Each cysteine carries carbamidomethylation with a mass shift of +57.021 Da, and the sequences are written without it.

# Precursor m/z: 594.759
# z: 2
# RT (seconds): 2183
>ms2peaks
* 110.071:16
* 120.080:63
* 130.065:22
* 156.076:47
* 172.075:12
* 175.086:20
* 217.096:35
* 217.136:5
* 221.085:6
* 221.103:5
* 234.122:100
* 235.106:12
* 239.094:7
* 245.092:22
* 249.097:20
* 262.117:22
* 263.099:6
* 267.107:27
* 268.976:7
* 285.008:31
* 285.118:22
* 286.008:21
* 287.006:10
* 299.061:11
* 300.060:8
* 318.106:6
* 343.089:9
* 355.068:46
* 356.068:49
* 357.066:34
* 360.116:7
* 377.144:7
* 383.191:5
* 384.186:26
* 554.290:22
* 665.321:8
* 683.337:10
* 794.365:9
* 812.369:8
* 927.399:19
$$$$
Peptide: NFDQ[Deamidated]EGLVEH
How sure: almost certain
Not ruled out: -
PTMs: deamidation on Q4
Calculated monoisotopic mass: 1187.5095 Da
Share of listed intensity explained: 55%
Organism: Homo sapiens
Measured neutral mass: 1187.503 Da
Order not fixed by the main ion series: N1-F2, G6-L7
Fragment assignments: 156.076 (y1 +H); 285.118 (y2 +E); 384.186 (y3 +V); 554.290 (y5 +GL); 683.337 (y6 +E); 812.369 (y7 +Q[Deamidated]); 927.399 (y8 +D); 262.117 (b2 +NF); 377.144 (b3 +D); 267.107 (y2-18); 665.321 (y6-18); 794.365 (y7-18); 245.092 (b2-17); 360.116 (b3-17); 234.122 (a2); 235.106 (internal FD-28); 263.099 (internal FD); 110.071 (Imm-H); 120.080 (Imm-F)

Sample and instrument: Material from Homo sapiens was analysed. Method used for fragmentation: HCD.